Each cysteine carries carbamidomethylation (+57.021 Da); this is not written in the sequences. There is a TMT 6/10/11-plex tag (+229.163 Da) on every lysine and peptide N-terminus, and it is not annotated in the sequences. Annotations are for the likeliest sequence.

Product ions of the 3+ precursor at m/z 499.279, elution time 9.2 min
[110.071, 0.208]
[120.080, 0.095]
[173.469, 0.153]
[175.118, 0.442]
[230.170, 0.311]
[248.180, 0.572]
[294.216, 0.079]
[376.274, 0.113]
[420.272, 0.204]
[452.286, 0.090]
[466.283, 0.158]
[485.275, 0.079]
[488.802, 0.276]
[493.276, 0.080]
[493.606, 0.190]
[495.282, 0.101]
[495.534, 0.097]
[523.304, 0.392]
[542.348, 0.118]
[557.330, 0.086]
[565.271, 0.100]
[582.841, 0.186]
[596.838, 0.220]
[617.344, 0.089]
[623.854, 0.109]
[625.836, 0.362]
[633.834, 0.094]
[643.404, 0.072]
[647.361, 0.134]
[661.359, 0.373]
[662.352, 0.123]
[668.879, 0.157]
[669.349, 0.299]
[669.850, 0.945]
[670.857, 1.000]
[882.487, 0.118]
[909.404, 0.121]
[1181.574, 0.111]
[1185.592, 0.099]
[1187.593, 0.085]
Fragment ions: [(175.12, "y1 +R"), (565.27, "y4 +NFE"), (909.40, "y7 +SQE"), (294.22, "b1++ +K"), (466.28, "b4++ +SQE"), (523.30, "b5++ +N"), (596.84, "b6++ +F"), (661.36, "b7++ +E"), (493.28, "parent-H2O+++"), (493.61, "parent-NH3+++"), (120.08, "Imm-F"), (230.17, "tag ion")]
Suggested sequence: KSQENFER (prob. 98%)
Modified residues: only the fixed ones
Molecular formula: C59[13C]8H108N16[15N]2O20
Calculated mass: 1494.8196 Da
From protein: Small ribosomal subunit protein uS10m (CTHT_0022500, G0S4E2)
Location: 220-227
Order not shown by the fragments: S2-E4

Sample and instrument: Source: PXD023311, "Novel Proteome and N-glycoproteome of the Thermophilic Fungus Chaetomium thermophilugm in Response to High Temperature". Sample from Thermochaetoides thermophila. Sample details: strain: CGMCC 3.17990; material: mycelium; medium: CCM medium; time: 3 days growth; temperature: 30, 50 and 55 °C mixed in one TMT set; fraction: 16. Protease: trypsin. Note that the data were acquired on Q Exactive Plus with HCD fragmentation.